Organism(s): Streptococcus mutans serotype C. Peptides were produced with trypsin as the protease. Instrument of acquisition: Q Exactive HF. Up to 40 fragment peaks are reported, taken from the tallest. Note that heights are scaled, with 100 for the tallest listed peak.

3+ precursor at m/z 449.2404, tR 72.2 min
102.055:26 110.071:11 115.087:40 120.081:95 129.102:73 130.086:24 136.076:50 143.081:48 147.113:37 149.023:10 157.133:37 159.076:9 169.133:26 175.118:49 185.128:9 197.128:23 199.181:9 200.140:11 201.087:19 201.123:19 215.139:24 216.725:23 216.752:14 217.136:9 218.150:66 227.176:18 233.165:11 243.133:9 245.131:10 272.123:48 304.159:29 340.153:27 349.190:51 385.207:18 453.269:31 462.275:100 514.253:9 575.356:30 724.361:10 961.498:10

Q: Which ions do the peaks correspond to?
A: 102.055 (imm(E)), 115.087 (a2+), 129.102 (y1-H2O+), 130.086 (y1-NH3+), 143.081 (b2+), 147.113 (y1+), 157.133 (int. AI-CO), 185.128 (int. AI), 199.181 (int. IL-CO), 200.140 (y2-H2O+), 201.087 (int. AE), 201.123 (y2-NH3+), 215.139 (int. EI-CO), 217.136 (int. LM-CO), 218.150 (y2+), 227.176 (int. IL), 243.133 (int. EI), 245.131 (int. LM), 272.123 (b3+), 349.190 (y3+), 385.207 (b4+), 462.275 (y4+), 514.253 (b5+), 575.356 (y5+), 961.498 (y9+)

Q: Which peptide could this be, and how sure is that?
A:
1. AAEIEADAILMAK 99%

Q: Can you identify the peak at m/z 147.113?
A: It is y1+ at m/z 147.113: the last residue (K), charge 1+.

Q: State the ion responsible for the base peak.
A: m/z 462.275 corresponds to y4+, i.e. the last 4 residues (LMAK), charge 1+.

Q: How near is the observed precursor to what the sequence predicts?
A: The m/z calculates to 449.2392, so the error is +2.6 ppm.

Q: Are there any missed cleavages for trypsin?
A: No.